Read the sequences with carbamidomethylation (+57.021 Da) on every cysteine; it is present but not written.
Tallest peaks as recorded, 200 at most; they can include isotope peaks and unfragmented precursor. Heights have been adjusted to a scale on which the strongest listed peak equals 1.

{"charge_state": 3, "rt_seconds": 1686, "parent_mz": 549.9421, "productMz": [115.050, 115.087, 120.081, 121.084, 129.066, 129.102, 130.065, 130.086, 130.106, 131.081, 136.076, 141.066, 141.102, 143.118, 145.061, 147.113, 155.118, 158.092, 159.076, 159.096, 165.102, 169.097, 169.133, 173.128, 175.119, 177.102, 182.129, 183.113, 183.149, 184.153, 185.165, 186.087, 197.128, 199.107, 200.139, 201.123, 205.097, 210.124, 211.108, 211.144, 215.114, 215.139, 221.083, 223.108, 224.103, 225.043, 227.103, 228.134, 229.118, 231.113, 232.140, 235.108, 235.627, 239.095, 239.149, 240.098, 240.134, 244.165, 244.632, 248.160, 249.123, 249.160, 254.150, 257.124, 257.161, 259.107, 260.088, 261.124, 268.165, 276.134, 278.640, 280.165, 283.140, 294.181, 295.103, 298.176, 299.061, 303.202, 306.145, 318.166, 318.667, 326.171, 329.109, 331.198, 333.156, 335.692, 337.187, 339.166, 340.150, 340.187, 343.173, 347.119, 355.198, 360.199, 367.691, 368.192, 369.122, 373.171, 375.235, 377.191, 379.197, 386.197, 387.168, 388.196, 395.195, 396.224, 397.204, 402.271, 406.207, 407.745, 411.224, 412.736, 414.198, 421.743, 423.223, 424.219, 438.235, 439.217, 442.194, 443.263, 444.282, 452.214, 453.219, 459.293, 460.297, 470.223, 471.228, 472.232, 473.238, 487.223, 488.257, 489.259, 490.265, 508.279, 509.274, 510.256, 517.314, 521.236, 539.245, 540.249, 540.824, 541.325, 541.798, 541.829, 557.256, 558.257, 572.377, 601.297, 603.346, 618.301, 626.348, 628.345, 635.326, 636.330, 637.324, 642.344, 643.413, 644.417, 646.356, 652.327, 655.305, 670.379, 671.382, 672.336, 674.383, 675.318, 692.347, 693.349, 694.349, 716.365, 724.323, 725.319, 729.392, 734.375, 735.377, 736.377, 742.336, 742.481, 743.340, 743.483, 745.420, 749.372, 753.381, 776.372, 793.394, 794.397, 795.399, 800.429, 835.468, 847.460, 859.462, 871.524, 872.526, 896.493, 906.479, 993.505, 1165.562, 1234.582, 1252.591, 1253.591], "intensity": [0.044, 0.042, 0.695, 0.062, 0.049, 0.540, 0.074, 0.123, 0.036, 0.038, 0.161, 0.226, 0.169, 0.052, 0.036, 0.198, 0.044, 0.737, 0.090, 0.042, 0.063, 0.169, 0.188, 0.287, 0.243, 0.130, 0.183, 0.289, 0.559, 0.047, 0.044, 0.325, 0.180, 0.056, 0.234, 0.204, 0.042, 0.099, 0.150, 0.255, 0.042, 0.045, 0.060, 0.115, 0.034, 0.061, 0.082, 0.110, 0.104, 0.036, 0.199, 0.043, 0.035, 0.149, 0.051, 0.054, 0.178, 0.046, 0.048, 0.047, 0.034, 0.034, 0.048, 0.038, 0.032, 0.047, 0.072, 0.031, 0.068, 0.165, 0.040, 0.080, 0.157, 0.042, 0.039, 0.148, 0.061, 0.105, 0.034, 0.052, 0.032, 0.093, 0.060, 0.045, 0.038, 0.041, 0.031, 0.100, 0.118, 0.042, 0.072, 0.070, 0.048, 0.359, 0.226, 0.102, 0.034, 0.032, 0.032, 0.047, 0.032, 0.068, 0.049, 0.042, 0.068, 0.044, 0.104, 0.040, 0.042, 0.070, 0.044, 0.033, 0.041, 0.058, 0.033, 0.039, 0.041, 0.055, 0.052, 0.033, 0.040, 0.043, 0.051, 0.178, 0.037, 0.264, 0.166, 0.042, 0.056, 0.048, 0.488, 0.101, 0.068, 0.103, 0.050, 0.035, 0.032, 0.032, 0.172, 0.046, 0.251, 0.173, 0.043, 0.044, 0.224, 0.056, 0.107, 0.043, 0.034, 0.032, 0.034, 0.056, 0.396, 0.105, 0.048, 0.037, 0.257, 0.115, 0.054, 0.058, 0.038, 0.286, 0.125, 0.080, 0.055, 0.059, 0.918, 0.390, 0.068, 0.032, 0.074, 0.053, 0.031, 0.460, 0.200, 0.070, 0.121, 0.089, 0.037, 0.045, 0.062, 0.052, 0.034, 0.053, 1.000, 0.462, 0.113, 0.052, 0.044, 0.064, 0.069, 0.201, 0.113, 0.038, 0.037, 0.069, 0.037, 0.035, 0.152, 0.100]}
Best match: NAPISGDSITGFQQGR 0.99
Mods: none | Monoisotopic mass: 1646.8012 Da | Share of listed intensity explained: 42% | Order taken from the database: N1-A2, G6-D7
Assigned peaks:
| m/z | ion |
|---|---|
| 175.119 | y1 |
| 232.140 | y2 |
| 360.199 | y3 |
| 488.257 | y4 |
| 244.632 | y4++ |
| 635.326 | y5 |
| 318.166 | y5++ |
| 692.347 | y6 |
| 793.394 | y7 |
| 397.204 | y7++ |
| 906.479 | y8 |
| 993.505 | y9 |
| 1165.562 | y11 |
| 1252.591 | y12 |
| 186.087 | b2 |
| 283.140 | b3 |
| 396.224 | b4 |
| 655.305 | b7 |
| 742.336 | b8 |
| 215.114 | y2-NH3 |
| 343.173 | y3-NH3 |
| 618.301 | y5-NH3 |
| 675.318 | y6-NH3 |
| 776.372 | y7-NH3 |
| 388.196 | y7-H2O++ |
| 1234.582 | y12-H2O |
| 379.197 | b4-NH3 |
| 724.323 | b8-H2O |
| 158.092 | a2 |
| 260.088 | SGD internal |
| 280.165 | PIS-H2O internal |
| 298.176 | PIS internal |
| 306.145 | TGF internal |
| 333.156 | GFQ internal |
| 347.119 | SGDS internal |
| 355.198 | PISG internal |
| 373.171 | ISGD internal |
| 470.223 | PISGD internal |
| 557.256 | PISGDS internal |
| 120.081 | immonium F |
| 121.084 | immonium F 13C |
| 159.096 | a2 13C |
| 318.667 | y5++ 13C |
| 471.228 | PISGD internal 13C |
| 472.232 | PISGD internal 13C2 |
| 489.259 | y4 13C |
| 490.265 | y4 13C2 |
| 558.257 | PISGDS internal 13C |
| 636.330 | y5 13C |
| 693.349 | y6 13C |
| 694.349 | y6 13C2 |
| 743.340 | b8 13C |
| 794.397 | y7 13C |
| 795.399 | y7 13C2 |
| 1253.591 | y12 13C |

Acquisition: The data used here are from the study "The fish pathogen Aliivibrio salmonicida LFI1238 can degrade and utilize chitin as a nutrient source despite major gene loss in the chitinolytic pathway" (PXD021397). Material from Aliivibrio salmonicida LFI1238 was analysed. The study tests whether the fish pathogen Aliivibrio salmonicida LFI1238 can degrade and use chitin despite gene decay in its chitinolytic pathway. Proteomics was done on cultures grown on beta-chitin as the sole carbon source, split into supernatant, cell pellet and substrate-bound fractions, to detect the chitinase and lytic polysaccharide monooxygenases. Conditions of this sample: strain: LFI1238; medium: minimal medium with 1% beta-chitin as sole carbon source; time: mid-exponential phase. Digest: trypsin. Instrument used: Q Exactive. Fragmentation used: HCD.